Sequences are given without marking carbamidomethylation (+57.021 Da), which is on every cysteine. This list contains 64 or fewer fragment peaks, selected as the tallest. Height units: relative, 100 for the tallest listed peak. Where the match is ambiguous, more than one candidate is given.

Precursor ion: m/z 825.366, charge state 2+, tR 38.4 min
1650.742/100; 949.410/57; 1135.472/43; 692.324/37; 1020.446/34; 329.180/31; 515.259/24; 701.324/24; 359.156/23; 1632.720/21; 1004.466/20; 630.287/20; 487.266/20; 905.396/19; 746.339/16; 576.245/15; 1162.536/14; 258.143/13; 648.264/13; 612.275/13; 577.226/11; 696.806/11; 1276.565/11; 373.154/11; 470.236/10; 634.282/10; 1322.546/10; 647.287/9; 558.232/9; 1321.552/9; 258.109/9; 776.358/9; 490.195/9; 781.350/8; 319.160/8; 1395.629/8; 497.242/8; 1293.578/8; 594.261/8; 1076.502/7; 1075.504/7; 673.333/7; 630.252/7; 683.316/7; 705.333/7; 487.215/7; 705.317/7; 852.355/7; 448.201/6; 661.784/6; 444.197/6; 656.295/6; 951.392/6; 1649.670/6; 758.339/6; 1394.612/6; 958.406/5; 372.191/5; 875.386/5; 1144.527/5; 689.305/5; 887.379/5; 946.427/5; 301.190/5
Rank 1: SGLAWDAPCPFEDGK
Certainty: firm, 99%
Calculated mass: 1648.7192 Da | Bonds covered: 9 of 14 | Residues whose order the peaks leave open: S1-L3, P10-F11, D13-K15
Annotation: y_3 (319.16), y_4 (448.20), y_6 (692.32), y_7 (852.36), y_8 (949.41), y_9 (1020.45), y_10 (1135.47), y_11 (1321.55), b_3 (258.14), b_4 (329.18), b_5 (515.26), b_6 (630.29), b_7 (701.32), b_9 (958.41), b_6-18 (612.28), b_7-18 (683.32), a_5 (487.27), a_7 (673.33), y_11 13C (1322.55)

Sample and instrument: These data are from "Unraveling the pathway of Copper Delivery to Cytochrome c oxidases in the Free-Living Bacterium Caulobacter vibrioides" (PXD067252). The sample was sourced from Caulobacter vibrioides NA1000. enzyme=trypsin. The instrument in this experiment was timsTOF Pro.